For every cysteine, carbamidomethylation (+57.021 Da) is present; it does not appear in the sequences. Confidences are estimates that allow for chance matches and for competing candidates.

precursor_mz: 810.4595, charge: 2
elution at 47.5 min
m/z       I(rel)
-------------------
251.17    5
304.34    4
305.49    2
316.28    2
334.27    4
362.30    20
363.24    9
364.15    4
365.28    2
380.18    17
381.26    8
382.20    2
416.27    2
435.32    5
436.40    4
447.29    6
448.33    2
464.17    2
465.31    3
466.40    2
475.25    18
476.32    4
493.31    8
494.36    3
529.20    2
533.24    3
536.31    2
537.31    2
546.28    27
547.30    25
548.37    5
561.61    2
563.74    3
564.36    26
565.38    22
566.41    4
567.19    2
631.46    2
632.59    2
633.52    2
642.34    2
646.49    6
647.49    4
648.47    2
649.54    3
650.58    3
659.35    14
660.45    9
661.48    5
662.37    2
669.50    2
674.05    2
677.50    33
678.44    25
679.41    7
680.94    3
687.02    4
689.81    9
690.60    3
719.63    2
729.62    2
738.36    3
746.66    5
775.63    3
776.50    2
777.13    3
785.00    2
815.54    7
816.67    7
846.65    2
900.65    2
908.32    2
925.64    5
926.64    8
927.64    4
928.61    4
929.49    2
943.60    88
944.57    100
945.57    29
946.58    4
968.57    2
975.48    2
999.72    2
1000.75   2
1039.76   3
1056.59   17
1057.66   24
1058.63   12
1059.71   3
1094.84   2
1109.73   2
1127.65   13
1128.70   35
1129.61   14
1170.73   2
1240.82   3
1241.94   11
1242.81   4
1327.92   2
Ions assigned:
| m/z | ion |
|---|---|
| 362.30 | b3-H2O |
| 380.18 | b3 |
| 465.31 | a4 |
| 475.25 | b4-H2O |
| 493.31 | b4 |
| 494.36 | b4+i |
| 533.24 | y4 |
| 546.28 | b5-H2O |
| 564.36 | b5 |
| 646.49 | y5 |
| 659.35 | b6-H2O |
| 677.50 | b6 |
| 689.81 | y12^2 |
| 943.60 | y8 |
| 1056.59 | y9 |
| 1127.65 | y10 |
| 1170.73 | b11-H2O |
| 1240.82 | y11 |
Putative IDs:
- ELHLAIPAEITREK | 99%
Theoretical neutral mass: 1618.9043 Da; Error: +0.1 ppm; Bond coverage: 7 of 13; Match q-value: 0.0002; Order not shown by the fragments: E1-L2, P7-E9, T11-K14

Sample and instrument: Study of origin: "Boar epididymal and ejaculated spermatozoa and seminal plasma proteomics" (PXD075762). Sample organism: Sus scrofa domesticus. Experimental condition: strain: Pietrain; material: epididymal spermatozoa; health: mature fertile; fraction: gel band 15; extract: SDS extraction, SDS-PAGE in-gel tryptic digest. Proteolytic enzyme: trypsin. Mass spectrometer: LTQ Orbitrap Velos. Fragmentation method: CID. Low-resolution MS/MS; allow 0.5 m/z on fragment masses.